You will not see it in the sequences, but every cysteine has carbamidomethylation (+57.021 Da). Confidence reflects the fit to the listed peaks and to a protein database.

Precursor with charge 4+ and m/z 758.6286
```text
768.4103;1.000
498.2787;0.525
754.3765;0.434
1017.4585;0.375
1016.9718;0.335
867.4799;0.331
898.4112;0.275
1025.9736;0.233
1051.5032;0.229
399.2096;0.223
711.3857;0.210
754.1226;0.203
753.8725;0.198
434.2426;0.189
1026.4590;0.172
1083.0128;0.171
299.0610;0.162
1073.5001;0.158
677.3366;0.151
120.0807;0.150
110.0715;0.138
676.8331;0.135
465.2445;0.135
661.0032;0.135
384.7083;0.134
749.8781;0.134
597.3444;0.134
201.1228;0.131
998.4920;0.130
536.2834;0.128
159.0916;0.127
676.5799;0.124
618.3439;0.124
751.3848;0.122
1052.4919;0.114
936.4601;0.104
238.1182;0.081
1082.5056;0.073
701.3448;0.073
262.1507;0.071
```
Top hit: EVVHATEGLDWEDKDAPGTLVGNVVHSR picked at isotope +1, fairly confident, 90%
Calculated mass: 3029.4843 Da | Intensity explained: 83% | Protein: Neurexophilin-2 (NXPH2, O95156) | Observed mass: 3030.485 Da (M+1 peak) | Residues whose order the peaks leave open: E1-V2, T6-D10, W11-A16, P17-T19, S27-R28
Fragment assignments: y2 (262.1507) | y3 (399.2096) | y4 (498.2787) | y5 (597.3444) | y6 (711.3857) | y7 (768.4103) | y7^2 (384.7083) | y8 (867.4799) | y8^2 (434.2426) | y12^2 (618.3439) | y25^4 (676.5799) | y26^4 (701.3448) | b4 (465.2445) | b5 (536.2834) | b10 (1051.5032) | b16^2 (898.4112) | b19^2 (1025.9736) | b20^2 (1082.5056) | y7-NH3 (751.3848) | b19-H2O^2 (1016.9718) | b19-NH3^2 (1017.4585) | b20-H2O^2 (1073.5001) | a2 (201.1228) | precursor-H2O^4 (753.8725) | precursor-NH3^4 (754.1226) | Imm-H (110.0715) | Imm-W (159.0916) | y25^4 isotope (676.8331) | precursor-NH3^4 isotope (754.3765) | b20^2 isotope (1083.0128)

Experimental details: The sample material stems from Homo sapiens. Enzyme: trypsin. Acquired with HCD fragmentation.